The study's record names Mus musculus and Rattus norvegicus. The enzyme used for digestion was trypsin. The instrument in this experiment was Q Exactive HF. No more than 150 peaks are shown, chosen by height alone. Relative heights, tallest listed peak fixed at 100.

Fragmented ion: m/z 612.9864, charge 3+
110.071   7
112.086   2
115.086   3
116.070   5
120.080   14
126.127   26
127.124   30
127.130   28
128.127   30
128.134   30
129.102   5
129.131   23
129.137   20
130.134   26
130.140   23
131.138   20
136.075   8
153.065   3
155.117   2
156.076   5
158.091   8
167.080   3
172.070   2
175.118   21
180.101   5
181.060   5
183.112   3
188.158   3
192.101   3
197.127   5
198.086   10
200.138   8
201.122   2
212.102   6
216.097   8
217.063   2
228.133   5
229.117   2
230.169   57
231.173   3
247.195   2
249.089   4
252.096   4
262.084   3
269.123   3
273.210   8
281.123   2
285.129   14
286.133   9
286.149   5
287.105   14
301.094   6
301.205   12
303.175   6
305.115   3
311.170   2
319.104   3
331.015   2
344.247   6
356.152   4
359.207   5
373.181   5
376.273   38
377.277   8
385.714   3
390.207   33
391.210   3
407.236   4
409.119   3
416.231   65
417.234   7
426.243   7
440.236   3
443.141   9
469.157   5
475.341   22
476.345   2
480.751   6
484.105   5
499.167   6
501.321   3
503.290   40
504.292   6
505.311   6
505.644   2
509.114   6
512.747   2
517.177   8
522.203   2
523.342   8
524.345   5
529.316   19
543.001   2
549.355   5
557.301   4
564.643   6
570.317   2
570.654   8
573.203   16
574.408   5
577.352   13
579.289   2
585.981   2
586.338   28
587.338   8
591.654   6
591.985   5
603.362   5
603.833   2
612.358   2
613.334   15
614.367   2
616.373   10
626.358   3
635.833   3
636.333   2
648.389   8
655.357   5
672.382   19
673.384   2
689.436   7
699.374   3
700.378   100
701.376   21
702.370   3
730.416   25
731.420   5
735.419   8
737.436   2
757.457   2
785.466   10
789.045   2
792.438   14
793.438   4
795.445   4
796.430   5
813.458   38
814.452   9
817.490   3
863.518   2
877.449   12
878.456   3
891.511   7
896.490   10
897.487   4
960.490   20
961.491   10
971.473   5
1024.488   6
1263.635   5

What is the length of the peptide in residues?
Peptide length = 14 residues.

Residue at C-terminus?
R, that is, arginine.

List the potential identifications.
(tmt)-ADLGNIM(ox)M(ox)NLLSQR, probability 0.99

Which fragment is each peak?
700.378,b5+
416.231,b2+
230.169,whole tag
503.290,y4+
813.458,b6+
390.207,y3+
128.134,reporter
128.127,reporter
127.124,reporter
586.338,b4+
127.130,reporter
130.134,reporter
126.127,reporter
730.416,y6+
130.140,reporter
129.131,reporter
175.118,y1+
701.376,b5+ 13C
960.490,b7+
131.138,reporter
129.137,reporter
672.382,a5+
529.316,b3+
301.205,b1+
877.449,y7+
616.373,y5+
785.466,a6+
198.086,int(SQ-H2O)
961.491,b7+ 13C
216.097,int(SQ)
587.338,b4+ 13C
200.138,int(NI-CO)
273.210,a1+
158.091,y1-NH3+
417.234,b2+ 13C
504.292,y4+ 13C
1024.488,y8+
591.654,prec-CH4SO+++
303.175,y2+
286.149,y2-NH3+
373.181,y3-NH3+
731.420,y6+ 13C
591.985,prec-CH4SO+++ 13C
228.133,int(NI)
796.430,b6-NH3+
795.445,b6-H2O+
391.210,y3+ 13C
878.456,y7+ 13C
501.321,a3+
183.112,int(LS-H2O)
409.119,int(M(ox)M(ox)N)
262.084,int(M(ox)N)
231.173,whole tag 13C
172.070,int(GN)
673.384,a5+ 13C
112.086,immonium R-NH3
229.117,int(DL)
522.203,int(NIM(ox)M(ox))
201.122,int(LS)
512.747,y8++

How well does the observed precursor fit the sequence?
The expected m/z is 612.9885, making the error -3.4 ppm.

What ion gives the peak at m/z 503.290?
That's y4+ at m/z 503.290, in other words the last 4 residues (LSQR), charge 1+.